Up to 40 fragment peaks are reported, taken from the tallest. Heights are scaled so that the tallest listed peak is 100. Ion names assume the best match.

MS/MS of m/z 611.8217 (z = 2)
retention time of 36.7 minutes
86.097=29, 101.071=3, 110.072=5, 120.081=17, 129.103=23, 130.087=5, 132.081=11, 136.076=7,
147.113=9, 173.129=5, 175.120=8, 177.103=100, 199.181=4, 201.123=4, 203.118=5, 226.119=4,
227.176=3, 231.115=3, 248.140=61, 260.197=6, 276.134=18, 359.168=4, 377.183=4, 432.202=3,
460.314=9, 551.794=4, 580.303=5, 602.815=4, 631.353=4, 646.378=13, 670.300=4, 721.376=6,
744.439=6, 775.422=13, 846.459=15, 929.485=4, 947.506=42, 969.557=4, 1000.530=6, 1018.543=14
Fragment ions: 86.097 is imm(L/I) | 120.081 is imm(F) | 129.103 is y1-H2O | 130.087 is y1-NH3 | 147.113 is y1 | 173.129 is int(SL-CO) | 177.103 is a1 | 199.181 is int(LL-CO) | 201.123 is int(SL) | 227.176 is int(LL) | 248.140 is a2 | 260.197 is y2 | 276.134 is b2 | 359.168 is b3-H2O | 377.183 is b3 | 460.314 is y4 | 602.815 is parent-H2O^2 | 646.378 is y6 | 775.422 is y7 | 846.459 is y8 | 947.506 is y9 | 1000.530 is y10-H2O | 1018.543 is y10
Candidates, best first: {"[Carbamidomethyl]-FATAEGESLLK": "moderate, 80%", "anything else": "very weak, 20%"}

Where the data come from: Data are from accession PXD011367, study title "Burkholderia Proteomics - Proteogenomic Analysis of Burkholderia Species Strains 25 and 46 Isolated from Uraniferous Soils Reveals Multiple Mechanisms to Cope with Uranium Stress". The analysed material came from Burkholderia sp. H5.7(2011). Experimental condition: strain: SRS-46; genome: SAMN08567954; material: cells; treatment: uranyl nitrate; dose: 1000 µM uranium; time: 1 day; medium: 4 M medium with 0.04% yeast extract. The protein sample was treated with trypsin for digestion. Note that the instrument was Q Exactive.